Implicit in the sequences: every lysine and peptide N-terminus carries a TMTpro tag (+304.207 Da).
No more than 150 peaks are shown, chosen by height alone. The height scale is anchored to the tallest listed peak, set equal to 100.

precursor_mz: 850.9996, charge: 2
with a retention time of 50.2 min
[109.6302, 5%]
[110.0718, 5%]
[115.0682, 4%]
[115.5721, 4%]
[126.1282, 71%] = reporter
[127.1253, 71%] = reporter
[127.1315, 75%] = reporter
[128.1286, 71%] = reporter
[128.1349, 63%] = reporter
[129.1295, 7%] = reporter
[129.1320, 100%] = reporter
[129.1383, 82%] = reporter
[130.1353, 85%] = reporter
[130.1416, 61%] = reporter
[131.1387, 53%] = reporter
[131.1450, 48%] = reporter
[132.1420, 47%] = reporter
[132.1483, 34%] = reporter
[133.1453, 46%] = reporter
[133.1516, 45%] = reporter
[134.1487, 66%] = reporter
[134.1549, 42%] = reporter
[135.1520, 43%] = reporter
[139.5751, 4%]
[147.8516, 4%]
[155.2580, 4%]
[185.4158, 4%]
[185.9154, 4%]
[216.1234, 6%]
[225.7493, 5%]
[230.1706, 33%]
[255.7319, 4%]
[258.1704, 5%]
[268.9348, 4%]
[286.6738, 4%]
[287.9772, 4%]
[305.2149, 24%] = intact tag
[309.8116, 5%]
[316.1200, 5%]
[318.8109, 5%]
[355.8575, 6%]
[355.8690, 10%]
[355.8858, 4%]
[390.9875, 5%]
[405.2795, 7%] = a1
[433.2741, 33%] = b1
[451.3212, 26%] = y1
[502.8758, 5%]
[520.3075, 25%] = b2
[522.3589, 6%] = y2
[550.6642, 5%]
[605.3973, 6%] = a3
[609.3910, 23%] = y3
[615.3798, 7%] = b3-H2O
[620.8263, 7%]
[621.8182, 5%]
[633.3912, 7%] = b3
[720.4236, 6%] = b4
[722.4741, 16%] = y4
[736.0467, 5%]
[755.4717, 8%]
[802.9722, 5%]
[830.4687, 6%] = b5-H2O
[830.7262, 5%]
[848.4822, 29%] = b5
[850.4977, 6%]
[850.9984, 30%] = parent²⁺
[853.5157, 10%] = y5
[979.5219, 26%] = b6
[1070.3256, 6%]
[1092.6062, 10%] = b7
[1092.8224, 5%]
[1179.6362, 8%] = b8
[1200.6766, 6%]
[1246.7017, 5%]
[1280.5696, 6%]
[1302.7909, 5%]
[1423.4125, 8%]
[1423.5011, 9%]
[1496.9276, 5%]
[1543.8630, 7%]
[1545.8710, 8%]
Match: QSLSQMLSAK
Match probability: 99%
Modified residues: only the fixed ones
Molecular formula: C61[13C]14H131N15[15N]4O22S
Calculated mass: 1699.9788 Da
Error: +3.4 ppm
Bond coverage: 9 of 9
Neutral mass: 1699.985 Da
Residues whose order the peaks leave open: none

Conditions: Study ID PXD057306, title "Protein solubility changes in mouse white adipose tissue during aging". The sample was taken from Mus musculus. Experimental condition: run type: fraction series; material: white adipose tissue; fraction: basic pH reverse phase fraction 40. Peptides were produced with trypsin as the protease. These are HCD spectra acquired on Q Exactive HF.